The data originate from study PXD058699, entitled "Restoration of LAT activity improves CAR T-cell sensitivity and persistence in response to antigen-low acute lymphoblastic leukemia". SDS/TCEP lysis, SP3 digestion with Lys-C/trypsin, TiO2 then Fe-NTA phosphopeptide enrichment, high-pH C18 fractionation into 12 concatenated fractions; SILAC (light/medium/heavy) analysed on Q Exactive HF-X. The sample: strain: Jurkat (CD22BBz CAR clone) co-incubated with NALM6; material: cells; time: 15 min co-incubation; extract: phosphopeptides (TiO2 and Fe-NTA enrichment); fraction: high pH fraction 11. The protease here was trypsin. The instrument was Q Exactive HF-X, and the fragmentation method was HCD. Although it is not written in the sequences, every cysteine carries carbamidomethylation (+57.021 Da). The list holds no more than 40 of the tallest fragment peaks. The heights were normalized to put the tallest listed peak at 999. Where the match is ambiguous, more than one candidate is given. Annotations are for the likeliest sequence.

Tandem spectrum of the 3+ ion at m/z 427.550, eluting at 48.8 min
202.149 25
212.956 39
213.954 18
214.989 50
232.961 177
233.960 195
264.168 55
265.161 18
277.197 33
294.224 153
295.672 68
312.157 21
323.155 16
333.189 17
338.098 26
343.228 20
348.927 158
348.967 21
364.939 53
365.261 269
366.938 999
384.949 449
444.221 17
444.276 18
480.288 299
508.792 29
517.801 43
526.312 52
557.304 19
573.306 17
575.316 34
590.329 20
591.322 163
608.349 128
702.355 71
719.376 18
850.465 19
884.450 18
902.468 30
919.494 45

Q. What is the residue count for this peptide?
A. Residues: 10.

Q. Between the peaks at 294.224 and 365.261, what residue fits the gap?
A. The gap is 71.037, which matches alanine (A), residue mass 71.037.

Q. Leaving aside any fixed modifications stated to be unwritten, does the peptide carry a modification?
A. Yes, this peptide carries a SILAC label on K2, phosphorylation on S3 and a heavy SILAC label on R10.

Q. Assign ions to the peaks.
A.
y2 294.22
y3 365.26
y4 480.29
y5 608.35
b2 264.17
y2-NH3 277.20
y5-NH3 591.32
y5-H2O²⁺ 295.67
y6-H2O 719.38
y8-H3PO4 919.49
y9-H3PO4²⁺ 526.31
b3-H3PO4 333.19
b5-H3PO4 575.32

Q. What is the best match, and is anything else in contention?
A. MK[+4.0251]S[+79.9663]LEQDALR[+6.0201]
Match confidence: confident, 99%
Could also be: -

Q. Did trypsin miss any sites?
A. Zero.

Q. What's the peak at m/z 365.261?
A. Identity of m/z 365.261: y3 - the last 3 residues (ALR), charge 1+.

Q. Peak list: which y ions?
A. y2, y3, y4 and y5.

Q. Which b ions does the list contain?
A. b2.